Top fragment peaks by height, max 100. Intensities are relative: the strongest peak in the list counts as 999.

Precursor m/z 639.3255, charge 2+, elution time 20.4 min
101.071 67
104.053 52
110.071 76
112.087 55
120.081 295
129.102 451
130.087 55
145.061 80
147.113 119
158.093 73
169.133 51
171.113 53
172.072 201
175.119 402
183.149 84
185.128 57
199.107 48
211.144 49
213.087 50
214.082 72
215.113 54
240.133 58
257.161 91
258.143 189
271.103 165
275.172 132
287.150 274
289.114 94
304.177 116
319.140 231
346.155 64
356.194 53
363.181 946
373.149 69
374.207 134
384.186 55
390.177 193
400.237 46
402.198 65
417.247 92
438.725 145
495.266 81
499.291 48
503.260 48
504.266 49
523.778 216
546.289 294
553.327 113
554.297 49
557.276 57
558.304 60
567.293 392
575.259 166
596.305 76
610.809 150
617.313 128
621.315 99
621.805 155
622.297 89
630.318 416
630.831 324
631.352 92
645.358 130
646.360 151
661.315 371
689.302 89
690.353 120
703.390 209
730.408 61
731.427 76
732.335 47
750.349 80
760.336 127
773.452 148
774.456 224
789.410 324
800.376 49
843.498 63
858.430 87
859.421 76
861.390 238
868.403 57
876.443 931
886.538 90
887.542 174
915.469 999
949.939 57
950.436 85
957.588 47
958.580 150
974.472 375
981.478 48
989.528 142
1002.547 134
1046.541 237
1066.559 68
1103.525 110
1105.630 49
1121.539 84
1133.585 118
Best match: FRLTANPDMGR
Probability: 99%
Mods: none; Molecular formula: C54H88N18O16S; Monoisotopic mass: 1276.6346 Da; Precursor mass error: +1.4 ppm; Share of listed intensity explained: 34%; Bonds covered: 7 of 10; Protein: Uncharacterized protein (Amuc_1717, B2UMH9); Species: Akkermansia muciniphila; Order not fixed by the main ion series: F1-R2, P7-D8, M9-G10
Identified fragments: imm. M 104.053 | imm. R-NH3 112.087 | imm. F 120.081 | y1-NH3 158.093 | y1 175.119 | y2-NH3 215.113 | b2-NH3 287.150 | b2 304.177 | y3-NH3 346.155 | y3 363.181 | int. TANP 384.186 | b3-NH3 400.237 | y10-NH3++ 557.276 | y5 575.259 | p-H2O++ 630.318 | y6 689.302 | b6 703.390 | y7 760.336 | y8 861.390 | b8 915.469 | y9 974.472 | b10 1103.525
Likely co-fragmented peptide: GNFAIKVGVDQK (2+, m/z 638.36): y1 147.113 | b2 172.072 | y2 275.172 | b3 319.140 | b4 390.177 | b5 503.260 | y5 546.289 | b6 631.352 | y6 645.358 | y7 773.452 | y8 886.538

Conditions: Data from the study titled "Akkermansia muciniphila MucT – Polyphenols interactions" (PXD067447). This sample is of Akkermansia muciniphila ATCC BAA-835 origin. Sample conditions: strain: MucT (ATCC BAA-835); material: cells; medium: basal medium; treatment: vehicle control; time: 21 h. Protein digestion was performed with trypsin. Fragmentation was carried out by HCD, with Orbitrap Exploris 480 as the instrument.